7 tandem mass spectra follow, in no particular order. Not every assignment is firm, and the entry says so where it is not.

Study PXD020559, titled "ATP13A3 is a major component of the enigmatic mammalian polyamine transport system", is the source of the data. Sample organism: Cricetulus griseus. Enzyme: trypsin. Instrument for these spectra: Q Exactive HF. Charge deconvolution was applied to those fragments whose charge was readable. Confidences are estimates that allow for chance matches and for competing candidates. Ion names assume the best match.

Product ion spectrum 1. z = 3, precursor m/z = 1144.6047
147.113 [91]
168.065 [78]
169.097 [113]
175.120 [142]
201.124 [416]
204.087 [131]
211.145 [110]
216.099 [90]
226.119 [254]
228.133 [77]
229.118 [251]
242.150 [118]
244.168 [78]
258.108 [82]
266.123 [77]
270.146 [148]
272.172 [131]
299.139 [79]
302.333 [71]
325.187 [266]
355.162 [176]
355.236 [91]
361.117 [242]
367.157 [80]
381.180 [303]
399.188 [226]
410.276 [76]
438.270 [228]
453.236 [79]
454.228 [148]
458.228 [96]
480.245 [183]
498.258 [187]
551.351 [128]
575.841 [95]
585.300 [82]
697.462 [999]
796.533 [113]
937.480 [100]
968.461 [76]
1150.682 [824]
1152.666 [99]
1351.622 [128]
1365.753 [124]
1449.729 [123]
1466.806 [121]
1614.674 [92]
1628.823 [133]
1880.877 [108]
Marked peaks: 147.113 is y1 +K, 697.462 is y6, 796.533 is y7 +V, 1150.682 is y10 +PQE, 575.841 is y10²⁺, 1365.753 is y12 +SQ, 1466.806 is y13 +T, 229.118 is b2 +DL, 1449.729 is y25-NH3²⁺, 399.188 is b4-H2O, 498.258 is b5-H2O, 968.461 is b9-H2O, 201.124 is a2, 216.099 is SQ internal, 226.119 is QP internal, 228.133 is VQ internal, 242.150 is QI internal, 258.108 is QE internal, 266.123 is HQ internal, 325.187 is PVQ internal, 355.162 is PQE internal, 355.236 is QLL internal, 438.270 is PVQL internal, 454.228 is PQEV internal, 551.351 is PVQLL internal
Leading candidate: DLSTVVNQELEC[Carbamidomethyl]VHQIVTSQPQEVPVQLLK at M+1 0.55 / something unlisted 0.45

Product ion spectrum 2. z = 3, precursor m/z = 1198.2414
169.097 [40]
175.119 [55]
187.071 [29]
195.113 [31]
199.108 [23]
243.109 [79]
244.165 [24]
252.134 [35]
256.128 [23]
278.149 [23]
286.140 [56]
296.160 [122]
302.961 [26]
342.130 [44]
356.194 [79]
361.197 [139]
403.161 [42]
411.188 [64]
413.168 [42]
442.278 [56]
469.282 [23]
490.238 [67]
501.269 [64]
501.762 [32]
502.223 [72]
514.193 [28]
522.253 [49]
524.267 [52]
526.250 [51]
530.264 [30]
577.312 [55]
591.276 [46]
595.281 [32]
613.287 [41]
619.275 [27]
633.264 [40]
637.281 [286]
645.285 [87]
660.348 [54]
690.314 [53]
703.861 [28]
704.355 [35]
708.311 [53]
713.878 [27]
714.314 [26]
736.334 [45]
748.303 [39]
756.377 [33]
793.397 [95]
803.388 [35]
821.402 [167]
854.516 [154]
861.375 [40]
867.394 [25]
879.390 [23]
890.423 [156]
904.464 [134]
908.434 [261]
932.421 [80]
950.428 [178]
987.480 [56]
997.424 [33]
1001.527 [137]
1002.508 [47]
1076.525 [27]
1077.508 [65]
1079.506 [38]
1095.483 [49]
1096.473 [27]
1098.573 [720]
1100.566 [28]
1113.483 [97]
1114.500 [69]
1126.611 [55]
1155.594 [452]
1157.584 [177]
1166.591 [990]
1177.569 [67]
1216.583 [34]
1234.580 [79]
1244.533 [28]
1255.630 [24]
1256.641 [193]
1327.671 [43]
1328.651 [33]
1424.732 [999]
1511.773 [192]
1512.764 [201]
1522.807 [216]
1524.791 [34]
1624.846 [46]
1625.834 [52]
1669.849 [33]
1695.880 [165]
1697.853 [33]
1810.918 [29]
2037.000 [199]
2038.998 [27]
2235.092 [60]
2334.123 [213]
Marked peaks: 175.119 is y1 +R, 361.197 is y2 +W, 490.238 is y3 +E, 660.348 is y5 +GL, 904.464 is y7 +PF, 1001.527 is y8 +P, 501.269 is y8²⁺, 1098.573 is y9 +P, 1155.594 is y10 +G, 1256.641 is y11 +T, 1327.671 is y12 +A, 1424.732 is y13 +P, 1511.773 is y14 +S, 756.377 is y14²⁺, 1624.846 is y15 +L, 1695.880 is y16 +A, 1810.918 is y17 +D, 2037.000 is y19 +PE, 2235.092 is y21 +PT, 1166.591 is y22²⁺ +P, 187.071 is b2 +DA, 286.140 is b3 +V, 645.285 is b6 +MDL, 879.390 is b8 +SF, 950.428 is b9 +A, 1113.483 is b10 +Y, 703.861 is y13-H2O²⁺, 704.355 is y13-NH3²⁺, 1157.584 is y22-H2O²⁺, 514.193 is b5-H2O, 714.314 is b7-H2O, 861.375 is b8-H2O, 932.421 is b9-H2O, 1095.483 is b10-H2O, 169.097 is PA internal, 195.113 is PP internal, 199.108 is PT internal, 252.134 is GPP internal, 256.128 is SPA internal, 278.149 is PPT-H2O internal, 296.160 is PPT internal, 342.130 is PED internal, 413.168 is PEDA internal, 522.253 is PPTPE internal, 526.250 is PEDAL internal, 637.281 is PPTPED internal
Leading candidate: DAVMDLSFAYM[Oxidation]PPTPEDALSPATGPPPFGLEWR at M+1 0.98
Modified residues: oxidation on M11; Molecular formula: C164H239N37O50S2; Theoretical neutral mass: 3590.6738 Da; Matched intensity: 65%

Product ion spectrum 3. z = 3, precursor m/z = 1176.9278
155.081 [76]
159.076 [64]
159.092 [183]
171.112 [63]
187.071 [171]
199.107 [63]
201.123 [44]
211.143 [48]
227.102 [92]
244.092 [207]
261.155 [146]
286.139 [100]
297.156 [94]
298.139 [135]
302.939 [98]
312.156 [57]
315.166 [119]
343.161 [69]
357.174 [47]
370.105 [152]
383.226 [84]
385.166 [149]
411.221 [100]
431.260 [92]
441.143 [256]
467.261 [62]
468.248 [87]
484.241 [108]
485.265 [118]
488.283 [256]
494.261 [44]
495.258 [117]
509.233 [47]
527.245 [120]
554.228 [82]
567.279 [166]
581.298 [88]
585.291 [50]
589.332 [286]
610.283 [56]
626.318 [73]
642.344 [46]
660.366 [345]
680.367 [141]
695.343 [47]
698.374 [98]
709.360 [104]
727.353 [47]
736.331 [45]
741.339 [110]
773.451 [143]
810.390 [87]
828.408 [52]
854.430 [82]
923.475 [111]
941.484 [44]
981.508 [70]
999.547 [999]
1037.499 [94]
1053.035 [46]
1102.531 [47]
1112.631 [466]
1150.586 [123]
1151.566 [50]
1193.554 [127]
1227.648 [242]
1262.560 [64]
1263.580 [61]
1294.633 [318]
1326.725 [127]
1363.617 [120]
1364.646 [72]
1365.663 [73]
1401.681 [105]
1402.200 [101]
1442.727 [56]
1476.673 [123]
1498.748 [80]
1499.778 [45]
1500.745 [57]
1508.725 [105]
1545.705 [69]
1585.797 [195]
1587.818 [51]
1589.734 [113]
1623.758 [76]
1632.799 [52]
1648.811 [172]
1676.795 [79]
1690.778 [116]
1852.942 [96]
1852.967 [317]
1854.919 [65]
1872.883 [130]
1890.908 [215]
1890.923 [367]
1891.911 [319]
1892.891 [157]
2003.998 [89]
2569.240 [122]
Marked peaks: 261.155 is y3 +GGK, 431.260 is y5 +GL, 488.283 is y6 +G, 589.332 is y7 +T, 660.366 is y8 +A, 773.451 is y9 +I, 999.547 is y11 +PE, 1112.631 is y12 +L, 1227.648 is y13 +D, 1326.725 is y14 +V, 1498.748 is y16 +GD, 1585.797 is y17 +S, 1852.967 is y20 +PGI, 1294.633 is y27²⁺, 187.071 is b2 +GE, 244.092 is b3 +G, 343.161 is b4 +V, 727.353 is b8, 828.408 is b9 +T, 941.484 is b10 +L, 1363.617 is b14, 1676.795 is b17 +VTL, 1442.727 is y30-NH3²⁺, 495.258 is b6-H2O, 610.283 is b7-H2O, 709.360 is b8-H2O, 810.390 is b9-H2O, 923.475 is b10-H2O, 1545.705 is b16-H2O, 159.076 is a2, 315.166 is a4, 1648.811 is a17, 155.081 is PG internal, 171.112 is GI internal, 199.107 is PT internal, 201.123 is VT internal, 211.143 is LP internal, 227.102 is PE internal, 286.139 is EGV internal, 411.221 is PEIA internal, 527.245 is PGISGD internal
Leading candidate: GEGVGIDVTLPTGEVTLPGISGDVDLPEIATGGLGGK plus a potassium ion in place of a proton (+37.956 Da), site not determined 0.90

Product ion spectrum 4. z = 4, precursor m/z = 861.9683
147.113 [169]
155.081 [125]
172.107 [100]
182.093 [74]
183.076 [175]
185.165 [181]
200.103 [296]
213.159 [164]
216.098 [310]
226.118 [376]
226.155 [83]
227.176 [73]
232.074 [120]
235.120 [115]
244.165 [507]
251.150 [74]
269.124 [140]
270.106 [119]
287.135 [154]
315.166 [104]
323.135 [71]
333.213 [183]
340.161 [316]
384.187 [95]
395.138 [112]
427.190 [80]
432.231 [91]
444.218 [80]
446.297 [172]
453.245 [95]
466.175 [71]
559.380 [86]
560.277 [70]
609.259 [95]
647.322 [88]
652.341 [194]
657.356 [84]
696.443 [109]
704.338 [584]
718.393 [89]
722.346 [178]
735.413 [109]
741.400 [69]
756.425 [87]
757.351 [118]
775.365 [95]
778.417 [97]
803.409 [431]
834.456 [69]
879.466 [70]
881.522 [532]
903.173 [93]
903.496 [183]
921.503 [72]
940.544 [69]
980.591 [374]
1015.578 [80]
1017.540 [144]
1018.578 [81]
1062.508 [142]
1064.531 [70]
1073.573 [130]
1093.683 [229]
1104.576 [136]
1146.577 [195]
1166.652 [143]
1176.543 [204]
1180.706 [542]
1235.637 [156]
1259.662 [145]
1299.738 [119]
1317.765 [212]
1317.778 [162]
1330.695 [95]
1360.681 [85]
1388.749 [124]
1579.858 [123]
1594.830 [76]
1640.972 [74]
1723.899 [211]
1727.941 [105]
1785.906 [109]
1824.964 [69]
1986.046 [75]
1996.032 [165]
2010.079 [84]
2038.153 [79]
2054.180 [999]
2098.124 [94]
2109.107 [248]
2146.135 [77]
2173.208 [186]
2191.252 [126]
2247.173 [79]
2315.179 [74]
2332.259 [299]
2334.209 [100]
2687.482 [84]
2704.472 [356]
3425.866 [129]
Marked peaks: 147.113 is y1 +K, 333.213 is y3 +SV, 446.297 is y4 +L, 559.380 is y5 +I, 696.443 is y6 +H, 881.522 is y8 +GQ, 980.591 is y9 +V, 1093.683 is y10 +L, 1180.706 is y11 +S, 1317.765 is y12 +H, 1640.972 is y15 +PLL, 2054.180 is y19, 2191.252 is y20 +H, 200.103 is b2 +QA, 287.135 is b3 +S, 384.187 is b4 +P, 1299.738 is y12-H2O, 1018.578 is y19-H2O²⁺, 2173.208 is y20-H2O, 2687.482 is y26-H2O, 182.093 is b2-H2O, 183.076 is b2-NH3, 269.124 is b3-H2O, 270.106 is b3-NH3, 609.259 is b6-NH3, 722.346 is b7-NH3, 1235.637 is b13-H2O, 1785.906 is b18-H2O, 1996.032 is b20-H2O, 2109.107 is b21-H2O, 2247.173 is b22-NH3, 2334.209 is b23-NH3, 172.107 is a2, 185.165 is LV-CO internal, 213.159 is LV internal, 226.118 is PQ internal, 227.176 is LL internal, 235.120 is HP internal, 251.150 is LH internal, 340.161 is PQN internal, 427.190 is SPQN internal, 453.245 is PQNL internal
Leading candidate: QASPQNLGSSGLLHPQTSPLLHSLVGQHILSVK at M+1 0.80 / QASPQN[Deamidated]LGSSGLLHPQTSPLLHSLVGQHILSVK 0.15
Deamidation and a 13C precursor both add about 1 Da.

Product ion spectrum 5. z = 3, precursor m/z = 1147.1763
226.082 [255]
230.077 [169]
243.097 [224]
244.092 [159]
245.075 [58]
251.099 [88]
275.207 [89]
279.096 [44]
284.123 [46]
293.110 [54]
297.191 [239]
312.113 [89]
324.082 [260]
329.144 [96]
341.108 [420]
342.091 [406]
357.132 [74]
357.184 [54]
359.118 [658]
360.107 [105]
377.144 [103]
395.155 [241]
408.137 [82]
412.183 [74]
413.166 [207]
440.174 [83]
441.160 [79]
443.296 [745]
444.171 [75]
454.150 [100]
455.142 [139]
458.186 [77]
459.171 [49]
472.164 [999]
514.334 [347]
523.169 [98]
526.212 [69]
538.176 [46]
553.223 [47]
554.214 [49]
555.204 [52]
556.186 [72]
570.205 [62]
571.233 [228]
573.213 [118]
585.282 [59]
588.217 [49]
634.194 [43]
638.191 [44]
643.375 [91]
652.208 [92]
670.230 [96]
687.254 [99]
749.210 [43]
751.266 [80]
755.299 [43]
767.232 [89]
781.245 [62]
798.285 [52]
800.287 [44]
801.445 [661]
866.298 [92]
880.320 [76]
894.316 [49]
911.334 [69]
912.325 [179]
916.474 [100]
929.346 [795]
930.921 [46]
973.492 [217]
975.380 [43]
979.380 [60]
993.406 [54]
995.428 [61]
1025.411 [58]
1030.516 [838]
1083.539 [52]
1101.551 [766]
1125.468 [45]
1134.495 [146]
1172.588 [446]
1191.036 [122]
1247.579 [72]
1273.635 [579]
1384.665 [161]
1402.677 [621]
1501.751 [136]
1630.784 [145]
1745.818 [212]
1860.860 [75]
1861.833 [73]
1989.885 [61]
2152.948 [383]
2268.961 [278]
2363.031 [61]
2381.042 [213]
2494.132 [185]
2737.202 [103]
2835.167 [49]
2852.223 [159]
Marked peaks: 2381.042 is y20, 1191.036 is y20²⁺, 2494.132 is y21 +L, 1247.579 is y21²⁺, 2737.202 is y23 +QD, 2852.223 is y24 +D, 1630.784 is y14-CH4SO, 2363.031 is y20-H2O, 2835.167 is y24-NH3
Leading candidate: EQSELDQDLDDVEEVEEEEM[Oxidation]GEETKIKAR at M+1 0.15 / FDYFLASTPQGDFVSM[Oxidation]C[Carbamidomethyl]SRPFSC[Carbamidomethyl]DVNYLV at M+1 0.10 / something unlisted 0.75
More than one sequence is compatible with the scan.

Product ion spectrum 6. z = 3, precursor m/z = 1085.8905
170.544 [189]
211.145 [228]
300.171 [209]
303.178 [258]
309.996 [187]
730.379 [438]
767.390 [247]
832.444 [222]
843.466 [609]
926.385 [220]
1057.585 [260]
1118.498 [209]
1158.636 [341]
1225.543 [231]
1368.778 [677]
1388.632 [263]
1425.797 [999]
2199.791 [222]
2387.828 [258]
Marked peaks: 303.178 is y3 +GAR, 730.379 is y7, 843.466 is y8 +L, 1057.585 is y10 +TI, 1158.636 is y11 +T, 1368.778 is y13 +PL, 1425.797 is y14 +G, 300.171 is b2 +LW, 767.390 is b6, 211.145 is PL internal
Leading candidate: LWPELQDN[Deamidated]GGDYVSAALGPLTTILEQGLGAR 0.55 / LWPELQDNGGDYVSAALGPLTTILEQGLGAR at M+1 0.35 / something unlisted 0.10
Deamidation and a 13C precursor both add about 1 Da.

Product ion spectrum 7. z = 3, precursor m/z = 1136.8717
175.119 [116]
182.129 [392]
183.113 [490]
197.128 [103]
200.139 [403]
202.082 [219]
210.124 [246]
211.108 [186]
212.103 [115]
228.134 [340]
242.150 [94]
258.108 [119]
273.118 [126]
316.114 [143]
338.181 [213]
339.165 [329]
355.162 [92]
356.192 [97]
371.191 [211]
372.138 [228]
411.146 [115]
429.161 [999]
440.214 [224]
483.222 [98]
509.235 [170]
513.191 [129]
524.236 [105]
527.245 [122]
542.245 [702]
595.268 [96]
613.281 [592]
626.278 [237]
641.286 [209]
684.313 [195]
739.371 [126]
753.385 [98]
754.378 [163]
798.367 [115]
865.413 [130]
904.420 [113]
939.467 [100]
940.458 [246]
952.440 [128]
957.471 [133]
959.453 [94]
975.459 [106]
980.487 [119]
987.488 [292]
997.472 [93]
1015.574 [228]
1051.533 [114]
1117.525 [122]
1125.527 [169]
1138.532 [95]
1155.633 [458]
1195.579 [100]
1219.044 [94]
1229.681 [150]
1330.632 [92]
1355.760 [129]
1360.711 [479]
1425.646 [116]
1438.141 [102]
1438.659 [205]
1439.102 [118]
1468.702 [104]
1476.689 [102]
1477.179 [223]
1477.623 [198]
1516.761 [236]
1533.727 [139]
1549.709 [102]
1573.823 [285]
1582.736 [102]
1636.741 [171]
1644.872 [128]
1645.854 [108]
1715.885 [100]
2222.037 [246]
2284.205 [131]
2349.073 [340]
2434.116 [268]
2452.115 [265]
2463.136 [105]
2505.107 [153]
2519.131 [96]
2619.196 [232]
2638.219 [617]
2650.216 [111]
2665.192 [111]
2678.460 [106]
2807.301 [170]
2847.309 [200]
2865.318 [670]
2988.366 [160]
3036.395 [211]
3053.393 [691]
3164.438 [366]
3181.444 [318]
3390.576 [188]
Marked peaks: 1195.579 is y11, 1549.709 is y14 +PEQ, 1636.741 is y15 +S, 2222.037 is y20, 2452.115 is y22 +TE, 2638.219 is y23 +W, 2865.318 is y26 +GGL, 3053.393 is y28 +TS, 3181.444 is y29 +Q, 228.134 is b2 +QV, 356.192 is b3 +Q, 957.471 is b9, 273.118 is y3-H2O, 2434.116 is y22-H2O, 2847.309 is y26-H2O, 3036.395 is y28-NH3, 3164.438 is y29-NH3, 210.124 is b2-H2O, 211.108 is b2-NH3, 338.181 is b3-H2O, 339.165 is b3-NH3, 440.214 is b4-NH3, 527.245 is b5-NH3, 641.286 is b7-NH3, 753.385 is b8-H2O, 754.378 is b8-NH3, 939.467 is b9-H2O, 940.458 is b9-NH3, 2988.366 is b27-NH3, 200.139 is a2, 202.082 is SGG internal, 355.162 is PEQ internal
Leading candidate: QVQTSGGLWTEC[Carbamidomethyl]IAQLSPEQQAAIQELLNSA, carrying a calcium ion in place of two protons (+37.947 Da) at an undetermined site 0.40 / something unlisted 0.60